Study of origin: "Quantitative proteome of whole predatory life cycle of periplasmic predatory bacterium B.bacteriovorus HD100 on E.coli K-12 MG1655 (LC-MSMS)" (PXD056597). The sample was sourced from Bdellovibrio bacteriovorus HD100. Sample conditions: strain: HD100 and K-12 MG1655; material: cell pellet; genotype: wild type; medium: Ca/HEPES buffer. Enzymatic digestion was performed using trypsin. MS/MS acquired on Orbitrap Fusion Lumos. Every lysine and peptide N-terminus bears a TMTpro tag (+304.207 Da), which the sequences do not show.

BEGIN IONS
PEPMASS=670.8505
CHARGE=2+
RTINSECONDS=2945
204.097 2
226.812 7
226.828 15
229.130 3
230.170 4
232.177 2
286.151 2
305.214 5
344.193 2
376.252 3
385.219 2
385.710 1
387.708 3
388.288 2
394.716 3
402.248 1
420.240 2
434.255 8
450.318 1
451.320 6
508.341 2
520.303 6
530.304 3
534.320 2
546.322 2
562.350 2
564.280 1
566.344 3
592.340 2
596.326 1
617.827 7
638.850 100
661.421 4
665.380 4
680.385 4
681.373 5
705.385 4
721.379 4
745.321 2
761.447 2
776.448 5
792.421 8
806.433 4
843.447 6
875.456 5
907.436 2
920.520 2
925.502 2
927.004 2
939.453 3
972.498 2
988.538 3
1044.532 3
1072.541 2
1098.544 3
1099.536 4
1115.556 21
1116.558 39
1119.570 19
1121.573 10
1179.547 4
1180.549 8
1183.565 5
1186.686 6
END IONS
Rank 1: EWTAM(+15.99)VQR
ID confidence: high, 90%
PTMs: oxidation on M5
Formula: C52[13C]7H94N14[15N]2O17S
Calculated mass: 1339.6879 Da
Error: -1.1 ppm
Intensity explained: 37%
Bonds covered: 4 of 7
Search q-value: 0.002
Residues whose order the peaks leave open: W2-T3, V6-R8
Fragment assignments:
ion	m/z
y2-NH3	286.15
intact tag	305.21
y3-NH3	385.22
y3	402.25
b1	434.26
a2	592.34
precursor-CH4SO++	638.85
b3	721.38
b4	792.42
y7-CH4SO	843.45
b5-CH4SO	875.46
y7	907.44
b5	939.45